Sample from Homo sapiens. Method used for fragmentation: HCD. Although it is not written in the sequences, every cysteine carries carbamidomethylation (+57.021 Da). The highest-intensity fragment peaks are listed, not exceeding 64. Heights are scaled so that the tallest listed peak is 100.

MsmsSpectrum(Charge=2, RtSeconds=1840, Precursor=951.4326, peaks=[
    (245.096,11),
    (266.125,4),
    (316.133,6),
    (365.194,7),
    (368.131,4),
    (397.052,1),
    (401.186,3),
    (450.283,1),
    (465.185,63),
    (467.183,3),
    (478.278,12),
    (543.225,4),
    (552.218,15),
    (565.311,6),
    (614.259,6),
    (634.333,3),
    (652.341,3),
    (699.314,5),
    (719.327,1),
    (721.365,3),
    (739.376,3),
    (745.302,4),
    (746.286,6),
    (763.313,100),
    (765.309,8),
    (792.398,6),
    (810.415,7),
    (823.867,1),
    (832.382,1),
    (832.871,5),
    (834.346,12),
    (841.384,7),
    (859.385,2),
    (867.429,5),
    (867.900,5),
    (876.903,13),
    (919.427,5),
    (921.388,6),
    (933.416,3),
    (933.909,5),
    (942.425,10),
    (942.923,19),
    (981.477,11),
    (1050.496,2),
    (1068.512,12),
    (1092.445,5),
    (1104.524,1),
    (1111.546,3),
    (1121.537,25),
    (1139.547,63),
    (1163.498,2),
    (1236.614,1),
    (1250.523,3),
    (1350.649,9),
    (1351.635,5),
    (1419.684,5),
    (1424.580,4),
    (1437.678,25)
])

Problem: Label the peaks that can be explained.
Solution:
245.096 → internal PM(+15.99)
266.125 → b3+
316.133 → internal PM(+15.99)A
365.194 → b4+
368.131 → y3+
401.186 → y4-CH4SO+
450.283 → a5+
465.185 → y4+
478.278 → b5+
543.225 → internal PNSPM(+15.99)
552.218 → y5+
565.311 → b6+
614.259 → internal PNSPM(+15.99)A
634.333 → b7-H2O+
652.341 → b7+
699.314 → y7-CH4SO+
721.365 → b8-H2O+
739.376 → b8+
745.302 → y7-H2O+
746.286 → y7-NH3+
763.313 → y7+
792.398 → b9-H2O+
810.415 → b9+
832.382 → b18-H2O++
832.871 → b18-NH3++
834.346 → y8+
841.384 → b18++
867.429 → b10+
867.900 → b19-H2O++
876.903 → b19++
919.427 → p-CH4SO++
921.388 → y9+
942.425 → p-H2O++
942.923 → p-NH3++
981.477 → b11+
1050.496 → b12-H2O+
1068.512 → b12+
1092.445 → y11+
1111.546 → a13+
1121.537 → b13-H2O+
1139.547 → b13+
1163.498 → y12+
1236.614 → b14+
1250.523 → y13+
1350.649 → b15+
1419.684 → b16-H2O+
1424.580 → y15+
1437.678 → b16+

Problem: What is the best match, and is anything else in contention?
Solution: AGHVLSSSAGNSAPNSPM(+15.99)AM
Match confidence: 95%
Close rivals: nothing close

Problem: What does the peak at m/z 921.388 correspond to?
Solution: m/z 921.388 is identified as y9+, representing the last 9 residues (SAPNSPMAM), charge 1+.

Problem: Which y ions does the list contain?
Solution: y3, y4, y5, y7, y8, y9, y11, y12, y13 and y15.